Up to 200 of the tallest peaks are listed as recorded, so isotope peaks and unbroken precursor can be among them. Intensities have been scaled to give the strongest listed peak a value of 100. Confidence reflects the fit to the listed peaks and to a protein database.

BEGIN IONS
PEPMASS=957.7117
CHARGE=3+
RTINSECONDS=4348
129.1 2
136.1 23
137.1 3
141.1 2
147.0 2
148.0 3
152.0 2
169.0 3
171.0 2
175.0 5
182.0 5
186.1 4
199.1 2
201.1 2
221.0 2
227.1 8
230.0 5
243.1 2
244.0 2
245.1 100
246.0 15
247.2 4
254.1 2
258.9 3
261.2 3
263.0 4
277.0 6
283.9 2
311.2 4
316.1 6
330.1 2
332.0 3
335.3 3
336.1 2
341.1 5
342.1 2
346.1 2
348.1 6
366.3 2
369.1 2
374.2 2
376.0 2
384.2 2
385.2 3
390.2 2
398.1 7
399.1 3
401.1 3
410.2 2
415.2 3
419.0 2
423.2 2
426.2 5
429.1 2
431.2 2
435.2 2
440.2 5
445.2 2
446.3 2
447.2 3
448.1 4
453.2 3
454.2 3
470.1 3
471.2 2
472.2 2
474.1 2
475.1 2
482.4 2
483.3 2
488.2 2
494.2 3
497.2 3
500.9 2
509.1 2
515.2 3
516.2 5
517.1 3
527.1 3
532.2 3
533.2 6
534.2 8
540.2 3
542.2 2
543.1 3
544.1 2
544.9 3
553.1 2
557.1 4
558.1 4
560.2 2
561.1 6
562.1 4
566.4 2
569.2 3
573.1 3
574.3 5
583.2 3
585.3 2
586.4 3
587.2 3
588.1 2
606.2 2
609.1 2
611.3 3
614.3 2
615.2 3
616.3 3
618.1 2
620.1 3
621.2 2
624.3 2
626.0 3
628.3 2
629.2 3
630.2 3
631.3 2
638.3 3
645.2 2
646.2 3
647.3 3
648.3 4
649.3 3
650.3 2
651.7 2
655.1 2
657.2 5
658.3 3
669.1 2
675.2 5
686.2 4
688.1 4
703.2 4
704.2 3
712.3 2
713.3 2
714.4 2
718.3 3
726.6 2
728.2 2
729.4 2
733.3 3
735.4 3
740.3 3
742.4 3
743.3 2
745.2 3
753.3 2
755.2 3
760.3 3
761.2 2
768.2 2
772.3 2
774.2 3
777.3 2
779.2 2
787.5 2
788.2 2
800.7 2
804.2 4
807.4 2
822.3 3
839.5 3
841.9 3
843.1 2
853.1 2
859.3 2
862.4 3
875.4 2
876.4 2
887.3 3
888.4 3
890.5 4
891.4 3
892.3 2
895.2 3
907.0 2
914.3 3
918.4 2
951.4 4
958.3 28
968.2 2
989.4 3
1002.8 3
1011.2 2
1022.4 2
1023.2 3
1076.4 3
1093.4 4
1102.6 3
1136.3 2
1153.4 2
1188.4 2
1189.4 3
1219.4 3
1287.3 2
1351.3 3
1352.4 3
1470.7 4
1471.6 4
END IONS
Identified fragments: 148.0 y1 +E, 245.1 y2 +P, 316.1 y3 +A, 516.2 y5 +EA, 760.3 y7 +LM, 263.0 b2 +DM[Oxidation], 573.1 b4 +YM[Oxidation], 398.1 a3, 136.1 imm Y
Call: DM[Oxidation]YM[Oxidation]ESEGGDGYLAPENGYLMEAAPE [fairly confident]
Modifications: oxidation on M2 and oxidation on M4
Intensity explained: 21%
Species: Homo sapiens
Observed mass: 2870.113 Da
Order not shown by the fragments: D1-M2, Y3-M4, E5-Y19, L20-M21, E22-A23

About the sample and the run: The specimen is from Homo sapiens. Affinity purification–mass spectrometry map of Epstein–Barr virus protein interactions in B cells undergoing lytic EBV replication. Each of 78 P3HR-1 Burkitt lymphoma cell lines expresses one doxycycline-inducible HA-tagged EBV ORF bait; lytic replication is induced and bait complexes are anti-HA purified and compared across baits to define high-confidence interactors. Sample details: strain: P3HR-1 ZHT/RHT (Burkitt lymphoma B cell line, type II EBV); material: cells; genotype: doxycycline-inducible HA-tagged EBV ORF; treatment: lytic induction (4-hydroxytamoxifen 400 nM and sodium butyrate 500 µM) plus doxycycline 5 µg/ml bait induction; time: 24 h lytic induction, 15 h doxycycline; medium: RPMI-1640 with 10% FBS; extract: anti-HA affinity purification, HA peptide elution. The peptides result from digestion with trypsin. Recorded with HCD fragmentation (instrument: Orbitrap Fusion Lumos). Expect fragment mass errors of up to 0.5 m/z.